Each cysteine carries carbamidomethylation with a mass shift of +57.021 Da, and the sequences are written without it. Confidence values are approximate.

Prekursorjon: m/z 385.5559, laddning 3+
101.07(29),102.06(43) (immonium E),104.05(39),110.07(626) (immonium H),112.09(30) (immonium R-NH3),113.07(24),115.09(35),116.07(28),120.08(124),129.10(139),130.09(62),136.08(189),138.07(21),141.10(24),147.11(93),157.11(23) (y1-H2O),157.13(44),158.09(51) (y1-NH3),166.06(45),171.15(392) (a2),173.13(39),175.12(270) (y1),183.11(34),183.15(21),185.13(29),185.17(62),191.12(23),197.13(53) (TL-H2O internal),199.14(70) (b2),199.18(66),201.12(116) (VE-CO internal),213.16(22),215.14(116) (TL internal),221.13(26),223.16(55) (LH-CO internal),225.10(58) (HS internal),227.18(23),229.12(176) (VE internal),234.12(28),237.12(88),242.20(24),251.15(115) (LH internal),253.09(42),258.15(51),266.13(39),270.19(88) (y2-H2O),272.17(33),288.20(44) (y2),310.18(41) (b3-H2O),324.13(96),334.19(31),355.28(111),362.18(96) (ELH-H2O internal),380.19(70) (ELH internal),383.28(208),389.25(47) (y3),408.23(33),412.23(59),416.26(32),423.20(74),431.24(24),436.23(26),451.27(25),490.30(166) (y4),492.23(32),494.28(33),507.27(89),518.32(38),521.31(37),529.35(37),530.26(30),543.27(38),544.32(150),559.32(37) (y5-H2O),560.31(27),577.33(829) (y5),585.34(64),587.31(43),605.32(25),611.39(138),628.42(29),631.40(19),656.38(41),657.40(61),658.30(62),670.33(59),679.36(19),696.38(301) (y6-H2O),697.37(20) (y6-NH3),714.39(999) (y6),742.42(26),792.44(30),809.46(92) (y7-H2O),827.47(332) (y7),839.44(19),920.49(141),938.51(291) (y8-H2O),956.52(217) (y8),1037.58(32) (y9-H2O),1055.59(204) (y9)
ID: VVELHSTTLR [99%]
PTMs: none | Formula: C50H87N15O16 | Theoretical neutral mass: 1153.6455 Da | Matched intensity: 63% | Protein match: Probable calcium-transporting ATPase (TBA1, P35315) | Order taken from the database: none

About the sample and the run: Biological source: Trypanosoma brucei. The sample: material: cells; time: bloodstream form. The peptides come from proteins digested with trypsin. Instrument | Q Exactive. Fragment peaks have been charge-reduced to 1+ wherever their charge could be determined.